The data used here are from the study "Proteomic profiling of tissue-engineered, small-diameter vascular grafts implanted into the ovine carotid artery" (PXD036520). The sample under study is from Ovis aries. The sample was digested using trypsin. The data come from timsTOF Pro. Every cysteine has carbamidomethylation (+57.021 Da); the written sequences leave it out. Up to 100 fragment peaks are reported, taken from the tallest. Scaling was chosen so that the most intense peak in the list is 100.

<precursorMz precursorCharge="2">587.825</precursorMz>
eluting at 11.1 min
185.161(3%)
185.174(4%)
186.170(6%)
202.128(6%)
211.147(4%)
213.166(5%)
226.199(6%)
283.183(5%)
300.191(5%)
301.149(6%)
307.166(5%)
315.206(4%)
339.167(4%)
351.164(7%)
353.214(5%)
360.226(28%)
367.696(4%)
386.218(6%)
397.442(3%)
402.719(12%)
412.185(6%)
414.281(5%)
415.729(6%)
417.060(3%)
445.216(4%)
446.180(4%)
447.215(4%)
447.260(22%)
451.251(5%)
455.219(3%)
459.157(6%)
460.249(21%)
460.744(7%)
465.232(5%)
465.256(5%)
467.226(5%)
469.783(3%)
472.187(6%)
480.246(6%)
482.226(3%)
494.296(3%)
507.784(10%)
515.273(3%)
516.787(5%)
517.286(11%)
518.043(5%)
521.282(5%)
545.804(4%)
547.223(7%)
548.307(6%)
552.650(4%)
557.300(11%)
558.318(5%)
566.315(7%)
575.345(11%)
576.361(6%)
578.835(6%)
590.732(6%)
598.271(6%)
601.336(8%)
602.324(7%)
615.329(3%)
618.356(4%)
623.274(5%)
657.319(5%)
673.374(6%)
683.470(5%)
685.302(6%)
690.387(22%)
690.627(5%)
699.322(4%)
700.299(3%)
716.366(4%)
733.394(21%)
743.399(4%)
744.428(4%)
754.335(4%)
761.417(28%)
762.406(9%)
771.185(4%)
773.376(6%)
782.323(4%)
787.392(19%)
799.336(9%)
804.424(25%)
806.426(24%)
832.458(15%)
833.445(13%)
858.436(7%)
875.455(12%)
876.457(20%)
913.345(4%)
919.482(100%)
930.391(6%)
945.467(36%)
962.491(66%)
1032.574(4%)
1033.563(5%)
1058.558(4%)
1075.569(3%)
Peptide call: VLSAADK[+43.0058]SNVK, 0.80; else [+43.0058]-VLSAADKSNVK, 0.10
Neutral mass: 1173.635 Da
Fragment matches for the first candidate:
ion	m/z
b3+	300.191
int(SNV)	301.149
b4-H2O+	353.214
y3+	360.226
y7++	402.719
y4+	447.260
b9++	465.232
b6+	557.300
y5-NH3+	601.336
y5+	618.356
y6-NH3+	716.366
y6+	733.394
y7-NH3+	787.392
y7+	804.424
y8-NH3+	858.436
y8+	875.455
y9-NH3+	945.467
y9+	962.491
y10-NH3+	1058.558
y10+	1075.569